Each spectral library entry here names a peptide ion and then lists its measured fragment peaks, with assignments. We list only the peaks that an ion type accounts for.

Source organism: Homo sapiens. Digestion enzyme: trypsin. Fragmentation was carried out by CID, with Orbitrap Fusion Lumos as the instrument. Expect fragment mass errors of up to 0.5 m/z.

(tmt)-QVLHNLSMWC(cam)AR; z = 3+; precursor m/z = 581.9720
> 411.24 (999) "b5^2+"
> 810.31 (723) "y6"
> 467.84 (591) "b6^2+"
> 570.30 (532) "b3"
> 576.23 (489) "prec-H2O^3+"
> 354.22 (408) "b4^2+"
> 502.40 (309) "b7-H2O^2+"
> 723.31 (297) "y5"
> 511.28 (279) "b7^2+"
> 923.45 (250) "y7"
> 592.27 (229) "y4"
> 1037.53 (201) "y8"
> 567.94 (179) "b8-H2O^2+"
> 707.42 (144) "b4"
> 571.30 (139) "b3 isotope"
> 811.30 (105) "y6 isotope"
> 457.29 (98) "b2"
> 406.16 (85) "y3"
> 724.28 (61) "y5 isotope"
> 785.41 (54) "b11^2+"
> 792.36 (35) "y6-H2O"
> 924.48 (34) "y7 isotope"
Confidence in the match: 99%